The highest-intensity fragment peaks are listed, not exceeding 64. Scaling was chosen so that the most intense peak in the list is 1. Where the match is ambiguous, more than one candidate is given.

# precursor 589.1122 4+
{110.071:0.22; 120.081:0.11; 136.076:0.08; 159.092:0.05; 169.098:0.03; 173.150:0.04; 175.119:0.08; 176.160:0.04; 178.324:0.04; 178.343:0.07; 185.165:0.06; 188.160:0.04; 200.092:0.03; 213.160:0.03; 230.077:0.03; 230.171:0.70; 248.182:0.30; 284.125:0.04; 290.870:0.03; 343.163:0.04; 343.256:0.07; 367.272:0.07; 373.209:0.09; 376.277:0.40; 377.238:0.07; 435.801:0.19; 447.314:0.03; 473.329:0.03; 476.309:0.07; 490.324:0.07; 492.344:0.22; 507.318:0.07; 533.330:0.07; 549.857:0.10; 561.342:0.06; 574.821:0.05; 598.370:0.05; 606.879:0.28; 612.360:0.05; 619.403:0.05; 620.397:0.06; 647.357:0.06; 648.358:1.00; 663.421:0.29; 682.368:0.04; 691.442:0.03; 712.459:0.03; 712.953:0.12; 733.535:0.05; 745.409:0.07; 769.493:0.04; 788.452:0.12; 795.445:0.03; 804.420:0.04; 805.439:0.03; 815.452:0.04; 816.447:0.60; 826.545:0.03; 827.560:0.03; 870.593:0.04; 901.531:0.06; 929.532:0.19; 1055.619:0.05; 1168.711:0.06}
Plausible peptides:
  (+229.16)-FVGDPALVLNDIHK(+229.16)K(+229.16)	99%
Elemental formula: C101[13C]12H184N23[15N]3O27; Monoisotopic mass: 2352.4138 Da; Explained intensity: 74%; Backbone bonds with an ion: 14 of 14; Organism: Homo sapiens; Precursor neutral mass: 2352.420 Da; Residues whose order the peaks leave open: none
Fragment ions:
376.28	y(1) +K(+229.16)
733.54	y(2) +K(+229.16)
367.27	y(2)++
870.59	y(3) +H
435.80	y(3)++
290.87	y(3)+++
492.34	y(4)++ +I
549.86	y(5)++ +D
606.88	y(6)++ +N
663.42	y(7)++ +L
712.95	y(8)++ +V
769.49	y(9)++ +L
377.24	b(1) +(+229.16)-F
476.31	b(2) +V
533.33	b(3) +G
648.36	b(4) +D
745.41	b(5) +P
816.45	b(6) +A
929.53	b(7) +L
598.37	y(6)-NH3++
788.45	a(6)
901.53	a(7)
169.10	PA internal
185.17	LV-CO internal
213.16	LV internal
230.08	ND internal
284.13	DPA internal
343.16	LND internal
110.07	immonium H
120.08	immonium F
230.17	intact tag

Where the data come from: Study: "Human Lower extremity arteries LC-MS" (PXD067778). This one is from Homo sapiens. The sample: material: lower extremity artery. The proteins were cleaved with trypsin. Mass spectrometer: TripleTOF 5600. Fragmentation method: HCD.